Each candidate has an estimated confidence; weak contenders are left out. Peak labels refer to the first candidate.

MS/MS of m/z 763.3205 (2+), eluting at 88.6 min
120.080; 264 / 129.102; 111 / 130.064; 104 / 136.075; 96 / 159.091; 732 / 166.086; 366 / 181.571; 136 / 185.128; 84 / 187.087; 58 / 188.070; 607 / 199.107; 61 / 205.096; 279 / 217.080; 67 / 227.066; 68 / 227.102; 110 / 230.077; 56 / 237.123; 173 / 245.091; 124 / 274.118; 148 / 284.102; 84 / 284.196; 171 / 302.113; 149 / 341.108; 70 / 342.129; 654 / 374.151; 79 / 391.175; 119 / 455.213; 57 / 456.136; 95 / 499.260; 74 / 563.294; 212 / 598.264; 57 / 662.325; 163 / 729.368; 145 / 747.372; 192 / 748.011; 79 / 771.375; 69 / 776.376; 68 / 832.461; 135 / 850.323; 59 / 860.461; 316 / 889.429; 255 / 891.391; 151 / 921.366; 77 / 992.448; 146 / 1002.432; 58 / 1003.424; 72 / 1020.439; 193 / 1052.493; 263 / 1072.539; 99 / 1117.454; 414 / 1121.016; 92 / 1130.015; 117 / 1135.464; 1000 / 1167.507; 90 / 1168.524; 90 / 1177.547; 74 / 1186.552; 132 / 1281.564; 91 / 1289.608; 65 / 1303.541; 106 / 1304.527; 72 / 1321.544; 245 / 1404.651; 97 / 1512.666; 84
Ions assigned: 205.096 y1 | 391.175 y2 | 889.429 y7 | 1052.493 y8 | 1167.507 y9 | 1281.564 y10 | 850.323 b7 | 921.366 b8 | 1020.439 b9 | 1135.464 b10 | 1321.544 b11 | 187.087 y1-H2O | 227.066 b2-H2O | 341.108 b3-H2O | 456.136 b4-H2O | 1002.432 b9-H2O | 1117.454 b10-H2O | 1303.541 b11-H2O | 1304.527 b11-NH3 | 217.080 a2 | 230.077 internal DN | 274.118 internal DW-CO | 302.113 internal DW | 136.075 imm(Y) | 159.091 imm(W)
Best match: EDNDYGRAVDWW
Confidence in the match: 0.99
Chemical formula: C68H88N18O23 | Calculated mass: 1524.6270 Da | Bonds covered: 9 of 11 | Neutral mass: 1524.626 Da | Stretches of unproven order: E1-D2, G6-R7

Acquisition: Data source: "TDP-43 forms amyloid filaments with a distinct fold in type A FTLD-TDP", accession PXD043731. Sample origin: Homo sapiens. Proteolysis was carried out with chymotrypsin. Instrument and fragmentation method: Orbitrap Eclipse, HCD.